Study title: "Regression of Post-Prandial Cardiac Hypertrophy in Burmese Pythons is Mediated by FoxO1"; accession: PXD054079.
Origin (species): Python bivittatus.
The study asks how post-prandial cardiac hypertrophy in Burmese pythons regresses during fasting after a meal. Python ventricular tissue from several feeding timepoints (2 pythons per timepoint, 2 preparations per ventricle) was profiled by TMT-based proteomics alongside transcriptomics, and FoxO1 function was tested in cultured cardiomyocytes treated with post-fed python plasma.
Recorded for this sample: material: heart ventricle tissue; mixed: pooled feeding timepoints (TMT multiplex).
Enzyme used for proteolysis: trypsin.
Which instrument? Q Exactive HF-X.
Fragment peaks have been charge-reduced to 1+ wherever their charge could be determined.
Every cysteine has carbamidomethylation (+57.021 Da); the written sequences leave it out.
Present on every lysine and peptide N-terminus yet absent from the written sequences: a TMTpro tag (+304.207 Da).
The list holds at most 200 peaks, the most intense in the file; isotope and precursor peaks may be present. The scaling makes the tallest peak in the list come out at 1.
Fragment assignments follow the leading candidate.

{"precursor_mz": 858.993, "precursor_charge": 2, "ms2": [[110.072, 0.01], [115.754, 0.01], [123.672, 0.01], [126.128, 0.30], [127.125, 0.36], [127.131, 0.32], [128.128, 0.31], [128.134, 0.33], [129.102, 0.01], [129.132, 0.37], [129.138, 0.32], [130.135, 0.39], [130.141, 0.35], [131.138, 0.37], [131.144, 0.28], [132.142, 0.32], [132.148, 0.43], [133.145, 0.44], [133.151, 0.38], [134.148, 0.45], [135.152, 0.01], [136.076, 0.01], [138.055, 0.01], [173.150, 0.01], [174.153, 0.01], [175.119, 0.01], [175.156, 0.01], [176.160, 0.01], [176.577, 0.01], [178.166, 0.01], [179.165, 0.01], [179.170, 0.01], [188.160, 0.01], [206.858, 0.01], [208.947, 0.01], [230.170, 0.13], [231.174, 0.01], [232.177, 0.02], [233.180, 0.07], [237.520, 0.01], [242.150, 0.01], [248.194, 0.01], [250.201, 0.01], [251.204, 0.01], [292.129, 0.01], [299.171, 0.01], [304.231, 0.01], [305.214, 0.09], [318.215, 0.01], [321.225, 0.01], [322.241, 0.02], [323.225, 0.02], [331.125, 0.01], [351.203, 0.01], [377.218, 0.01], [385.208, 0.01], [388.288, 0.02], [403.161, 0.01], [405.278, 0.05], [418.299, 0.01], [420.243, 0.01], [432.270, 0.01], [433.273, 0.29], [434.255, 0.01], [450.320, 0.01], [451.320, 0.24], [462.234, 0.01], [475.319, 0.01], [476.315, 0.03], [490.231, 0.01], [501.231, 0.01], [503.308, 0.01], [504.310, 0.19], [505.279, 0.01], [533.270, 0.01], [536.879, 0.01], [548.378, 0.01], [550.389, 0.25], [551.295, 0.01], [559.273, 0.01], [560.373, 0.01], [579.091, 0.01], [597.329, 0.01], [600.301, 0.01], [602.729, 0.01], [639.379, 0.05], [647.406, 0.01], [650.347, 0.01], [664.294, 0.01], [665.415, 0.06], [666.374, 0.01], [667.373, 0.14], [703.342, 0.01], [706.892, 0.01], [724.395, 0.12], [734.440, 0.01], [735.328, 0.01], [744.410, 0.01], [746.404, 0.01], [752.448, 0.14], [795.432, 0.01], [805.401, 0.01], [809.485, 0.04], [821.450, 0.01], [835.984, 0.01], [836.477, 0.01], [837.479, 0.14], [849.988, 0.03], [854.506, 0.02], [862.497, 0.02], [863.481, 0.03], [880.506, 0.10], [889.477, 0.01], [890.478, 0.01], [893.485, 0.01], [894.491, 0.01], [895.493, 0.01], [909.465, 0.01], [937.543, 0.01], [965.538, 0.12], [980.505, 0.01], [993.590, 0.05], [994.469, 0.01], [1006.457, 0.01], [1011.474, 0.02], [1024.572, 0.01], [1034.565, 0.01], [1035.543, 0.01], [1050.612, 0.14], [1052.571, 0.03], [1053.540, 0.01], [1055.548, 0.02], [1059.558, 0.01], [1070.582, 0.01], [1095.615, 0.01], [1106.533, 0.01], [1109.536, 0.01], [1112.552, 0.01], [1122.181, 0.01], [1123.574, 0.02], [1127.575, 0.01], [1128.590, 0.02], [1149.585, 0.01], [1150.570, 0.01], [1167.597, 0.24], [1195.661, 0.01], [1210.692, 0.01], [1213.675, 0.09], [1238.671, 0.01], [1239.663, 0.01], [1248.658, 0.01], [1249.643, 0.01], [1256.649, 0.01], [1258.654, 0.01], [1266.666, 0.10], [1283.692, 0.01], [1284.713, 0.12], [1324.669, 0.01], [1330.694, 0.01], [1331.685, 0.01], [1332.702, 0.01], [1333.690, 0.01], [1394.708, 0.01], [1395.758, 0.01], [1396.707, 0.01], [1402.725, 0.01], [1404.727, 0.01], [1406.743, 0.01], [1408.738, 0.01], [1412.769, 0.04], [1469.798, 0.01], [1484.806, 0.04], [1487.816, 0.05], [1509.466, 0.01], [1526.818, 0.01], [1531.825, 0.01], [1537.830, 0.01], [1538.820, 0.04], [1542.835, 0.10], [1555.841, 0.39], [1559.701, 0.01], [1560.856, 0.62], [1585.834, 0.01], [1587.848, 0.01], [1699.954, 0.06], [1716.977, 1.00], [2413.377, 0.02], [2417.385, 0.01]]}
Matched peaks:
- reporter, 126.128
- reporter, 127.125
- reporter, 127.131
- reporter, 128.128
- reporter, 128.134
- reporter, 129.132
- reporter, 129.138
- reporter, 130.135
- reporter, 130.141
- reporter, 131.138
- reporter, 131.144
- reporter, 132.142
- reporter, 132.148
- reporter, 133.145
- reporter, 133.151
- reporter, 134.148
- reporter, 135.152
- immonium Y, 136.076
- int LQ, 242.150
- int AYG, 292.129
- int GLQ, 299.171
- intact tag, 305.214
- int QSD, 331.125
- a1, 405.278
- b1, 433.273
- y1, 451.320
- int YGLQ, 462.234
- a2, 476.315
- b2, 504.310
- y2, 550.389
- a3, 639.379
- y3-H2O, 647.406
- b3-NH3, 650.347
- y3, 665.415
- b3, 667.373
- b4, 724.395
- y4-H2O, 734.440
- y4, 752.448
- a5, 809.485
- b5, 837.479
- precursor-H2O++, 849.988
- y5-H2O, 862.497
- y5-NH3, 863.481
- y5, 880.506
- a6, 937.543
- b6, 965.538
- y6, 993.590
- a7, 1024.572
- b7-H2O, 1034.565
- b7-NH3, 1035.543
- y7, 1050.612
- b7, 1052.571
- b8-H2O, 1149.585
- b8-NH3, 1150.570
- b8, 1167.597
- y8-H2O, 1195.661
- y8, 1213.675
- a9, 1238.671
- b9-H2O, 1248.658
- b9-NH3, 1249.643
- b9, 1266.666
- y9, 1284.713
- precursor, 1716.977
ID: QAYGLQSDVK
Chance of being right: 99%
PTMs: only the fixed ones | Share of listed intensity explained: 81% | Cleavages seen: 9 of 9 | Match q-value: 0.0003 | Protein match: Nebulin-related-anchoring protein (NRAP, A0A9F2R2M4) | Location: 1055-1064 | Protein's organism: Python bivittatus | Observed mass: 1715.971 Da